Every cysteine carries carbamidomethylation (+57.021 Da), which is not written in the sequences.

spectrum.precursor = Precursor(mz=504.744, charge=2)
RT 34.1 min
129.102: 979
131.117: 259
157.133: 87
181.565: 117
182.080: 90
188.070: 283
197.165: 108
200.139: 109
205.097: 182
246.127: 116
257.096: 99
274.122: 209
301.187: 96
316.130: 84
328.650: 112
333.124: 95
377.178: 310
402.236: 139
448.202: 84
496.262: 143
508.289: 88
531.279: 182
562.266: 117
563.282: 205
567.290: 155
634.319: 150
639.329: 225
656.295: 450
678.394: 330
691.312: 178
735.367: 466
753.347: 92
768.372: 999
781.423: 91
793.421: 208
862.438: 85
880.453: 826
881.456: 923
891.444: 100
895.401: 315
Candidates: {"ICTAKTEW": "99%"}
Modified residues: only the fixed ones; Chemical formula: C44H69N11O14S; Monoisotopic mass: 1007.4746 Da
Assignments:
- 205.097: y1
- 246.127: a2
- 274.122: b2
- 316.130: y2-H2O
- 448.202: y7 2+
- 563.282: y4
- 634.319: y5
- 735.367: y6
- 895.401: y7

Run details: The material is from Homo sapiens. Proteins were cut into peptides with chymotrypsin. Recorded with HCD fragmentation (instrument: Orbitrap Eclipse).